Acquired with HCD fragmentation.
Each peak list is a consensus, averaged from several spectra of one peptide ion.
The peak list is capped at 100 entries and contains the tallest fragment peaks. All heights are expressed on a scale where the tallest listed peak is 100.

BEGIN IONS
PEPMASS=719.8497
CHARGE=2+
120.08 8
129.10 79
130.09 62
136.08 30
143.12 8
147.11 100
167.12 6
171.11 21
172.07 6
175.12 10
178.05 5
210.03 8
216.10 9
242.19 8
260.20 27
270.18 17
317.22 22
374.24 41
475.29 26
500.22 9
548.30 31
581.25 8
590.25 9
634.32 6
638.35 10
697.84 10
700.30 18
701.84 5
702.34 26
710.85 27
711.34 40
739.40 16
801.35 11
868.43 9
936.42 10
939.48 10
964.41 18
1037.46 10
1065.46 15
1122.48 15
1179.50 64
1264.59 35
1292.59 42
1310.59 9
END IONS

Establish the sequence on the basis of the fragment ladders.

Since the precursor at m/z 719.8497 has charge 2+, its neutral mass is 1437.685 Da.

The y series is read from the C-terminus and starts from water plus a proton (19.018):
y1 147.11: +128.09 = K
y2 260.20: +113.09 = L/I
y3 317.22: +57.02 = G
y4 374.24: +57.02 = G
y5 475.29: +101.05 = T
y6 638.35: +163.06 = Y
y7 739.40: +101.05 = T
y8 868.43: +129.03 = E
y9 939.48: +71.05 = A
Remainder from the last y ion to MH+: 499.21 = residues not identified by this step

From a start of one proton (1.007), the b ions read from the N-terminal end:
b2 172.07: +171.06 = a gap that fits G + N (order open)
b 500.22: +328.15 = residues not identified by this step
b 700.30: +200.08 = a gap that fits A + E, or C + P (order open)
b 801.35: +101.05 = T
b 964.41: +163.06 = Y
b 1065.46: +101.05 = T
b 1122.48: +57.02 = G
b 1179.50: +57.02 = G
b 1292.59: +113.09 = L/I
Delta mass, final b ion to full peptide (MH+ minus water): 128.09 = K

Result: [171.06 Da][328.15 Da]AETYTGGLK, incomplete where a mass is shown. Read L as L or I.

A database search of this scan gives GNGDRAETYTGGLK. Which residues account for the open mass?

The gap of 171.06 is GN, calculated 171.064.
The gap of 328.15 is GDR, calculated 328.150.
The peptide's calculated mass is 1437.685 Da.

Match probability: 0.99
Fragment assignments:
y1-H2O 129.10
y1-NH3 130.09
imm Y 136.08
int. GL-CO 143.12
y1 147.11
int. GL 171.11
b2 172.07
int. TGG 216.10
y2-H2O 242.19
y2 260.20
y3 317.22
y4 374.24
y5 475.29
b5 500.22
y10²⁺ 548.30
b12-H2O²⁺ 581.25
b12²⁺ 590.25
y12²⁺ 634.32
y6 638.35
b7 700.30
precursor-H2O²⁺ 710.85
precursor-NH3²⁺ 711.34
y7 739.40
b8 801.35
y8 868.43
a9 936.42
y9 939.48
b9 964.41
a10 1037.46
b10 1065.46
b11 1122.48
b12 1179.50
a13 1264.59
b13 1292.59